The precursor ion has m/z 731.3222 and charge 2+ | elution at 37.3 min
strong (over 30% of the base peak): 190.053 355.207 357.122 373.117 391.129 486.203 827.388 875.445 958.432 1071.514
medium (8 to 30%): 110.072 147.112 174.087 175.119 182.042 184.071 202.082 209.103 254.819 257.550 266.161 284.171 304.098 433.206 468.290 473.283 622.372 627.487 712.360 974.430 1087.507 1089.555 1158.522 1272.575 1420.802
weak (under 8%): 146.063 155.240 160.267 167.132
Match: [+42.0106]-M[+15.9949]NSLMDEDIAHK
Chance of being right: 99%
Next best: none close
PTMs: acetylation on the N-terminus and oxidation on M1
Molecular formula: C59H96N16O23S2
Calculated monoisotopic mass: 1460.6276 Da
Mass error: +1.6 ppm
Explained intensity: 73%
Backbone bonds with an ion: 10 of 11
Protein match: Glutamate receptor ionotropic, delta-1 (GRID1, Q9ULK0)
Species: Homo sapiens
Neutral mass: 1460.630 Da
Fragment matches: 147.112 (y1), 284.171 (y2), 355.207 (y3), 468.290 (y4), 712.360 (y6), 827.388 (y7), 958.432 (y8), 1071.514 (y9), 1272.575 (y11), 190.053 (b1), 304.098 (b2), 391.129 (b3), 266.161 (y2-H2O), 373.117 (b3-H2O), 486.203 (b4-H2O), 174.087 (internal NS-CO), 184.071 (internal NS-H2O), 202.082 (internal NS), 209.103 (internal AH), 110.072 (imm(H))

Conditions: The specimen is from Homo sapiens. The enzyme used for digestion was trypsin. Frag. method: HCD.